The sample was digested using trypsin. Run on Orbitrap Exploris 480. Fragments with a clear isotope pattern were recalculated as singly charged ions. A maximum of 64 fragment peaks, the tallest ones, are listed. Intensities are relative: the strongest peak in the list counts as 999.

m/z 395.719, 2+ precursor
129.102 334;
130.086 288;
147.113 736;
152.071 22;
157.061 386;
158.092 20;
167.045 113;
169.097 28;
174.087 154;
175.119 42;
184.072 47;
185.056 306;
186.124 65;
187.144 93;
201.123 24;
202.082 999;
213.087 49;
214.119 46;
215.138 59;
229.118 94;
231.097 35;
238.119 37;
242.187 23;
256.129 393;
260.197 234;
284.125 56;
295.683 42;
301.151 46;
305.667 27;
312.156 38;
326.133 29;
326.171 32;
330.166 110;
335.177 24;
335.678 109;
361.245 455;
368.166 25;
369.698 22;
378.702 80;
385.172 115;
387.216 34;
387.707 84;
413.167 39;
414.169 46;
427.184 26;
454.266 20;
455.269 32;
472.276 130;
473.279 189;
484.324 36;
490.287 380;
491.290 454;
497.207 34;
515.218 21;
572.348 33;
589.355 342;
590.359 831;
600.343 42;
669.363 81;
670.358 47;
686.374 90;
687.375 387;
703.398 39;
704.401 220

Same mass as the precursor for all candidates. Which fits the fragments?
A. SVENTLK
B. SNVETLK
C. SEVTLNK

B, peptide SNVETLK.

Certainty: 99%
Annotation: {"y1-H2O": 129.102, "y1-NH3": 130.086, "y1": 147.113, "a2": 174.087, "b2-H2O": 184.072, "b2-NH3": 185.056, "internal NV-CO": 186.124, "internal TL-CO": 187.144, "internal VE-CO": 201.123, "b2": 202.082, "internal ET-H2O": 213.087, "internal NV": 214.119, "internal TL": 215.138, "internal VE": 229.118, "internal ET": 231.097, "y2-H2O": 242.187, "y2": 260.197, "b3-NH3": 284.125, "b3": 301.151, "internal VET-H2O": 312.156, "internal VET": 330.166, "y3": 361.245, "b4-NH3": 413.167, "y4-H2O": 472.276, "y4": 490.287, "y5": 589.355, "y6-NH3": 686.374, "y6": 703.398}